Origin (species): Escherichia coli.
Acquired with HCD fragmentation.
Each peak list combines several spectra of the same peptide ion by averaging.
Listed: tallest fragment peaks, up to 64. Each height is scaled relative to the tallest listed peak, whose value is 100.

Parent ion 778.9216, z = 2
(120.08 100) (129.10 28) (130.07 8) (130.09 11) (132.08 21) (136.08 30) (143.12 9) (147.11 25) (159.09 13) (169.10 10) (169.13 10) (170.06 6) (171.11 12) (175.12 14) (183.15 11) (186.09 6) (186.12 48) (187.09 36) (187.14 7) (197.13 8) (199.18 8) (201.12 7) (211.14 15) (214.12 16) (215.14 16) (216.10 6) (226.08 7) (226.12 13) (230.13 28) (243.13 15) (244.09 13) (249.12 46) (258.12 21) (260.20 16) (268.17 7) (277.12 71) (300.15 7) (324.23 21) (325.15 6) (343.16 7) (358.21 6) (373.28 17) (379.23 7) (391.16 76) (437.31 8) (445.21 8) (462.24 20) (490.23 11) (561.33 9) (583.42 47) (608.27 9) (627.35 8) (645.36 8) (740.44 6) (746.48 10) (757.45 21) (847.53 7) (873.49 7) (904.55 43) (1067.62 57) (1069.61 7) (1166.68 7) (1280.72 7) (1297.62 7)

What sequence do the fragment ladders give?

The neutral mass of the precursor (m/z 778.9216, 2+) is 1555.829 Da.

y series | from C-terminus | start H2O + H+ (19.018):
y1 147.11: +128.09 = K
y2 260.20: +113.09 = L/I
y3 373.28: +113.08 = L/I
y5 583.42: +210.14 = a mass that would fit L/I + P
y6 746.48: +163.06 = Y
y7 847.53: +101.05 = T
y8 904.55: +57.02 = G
y9 1067.62: +163.07 = Y
y10 1166.68: +99.06 = V
y11 1280.72: +114.04 = N
The gap from the last y ion to the whole peptide (MH+) is 276.12, which corresponds to a mass that would fit E + F

b ions read from the N-terminal end; the starting point is a proton (1.007):
b2 277.12: +276.11 = a mass that would fit E + F
b3 391.16: +114.04 = N
b4 490.23: +99.07 = V

From these steps alone: [gap 276.11]NVYGTY[gap 210.14]LLK. Mass does not tell L from I, so L stands for either.

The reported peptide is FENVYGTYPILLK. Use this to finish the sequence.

FE accounts for the 276.11 gap (calc. 276.111).
PI accounts for the 210.14 gap (calc. 210.137).
Peptide mass: 1555.829 Da (calculated).

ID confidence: 99%
Matched peaks: 120.08 Imm-F, 129.10 y1-H2O, 130.09 y1-NH3, 136.08 Imm-Y, 147.11 y1, 183.15 internal-PI-CO, 186.12 internal-NV-CO, 211.14 internal-PI, 214.12 internal-NV, 216.10 internal-EN-CO, 226.08 internal-EN-H2O, 244.09 internal-EN, 249.12 a2, 260.20 y2, 277.12 b2, 324.23 internal-PIL, 325.15 internal-ENV-H2O, 343.16 internal-ENV, 373.28 y3, 391.16 b3, 437.31 internal-PILL, 462.24 a4, 490.23 b4, 583.42 y5, 746.48 y6, 847.53 y7, 904.55 y8, 1067.62 y9, 1166.68 y10, 1280.72 y11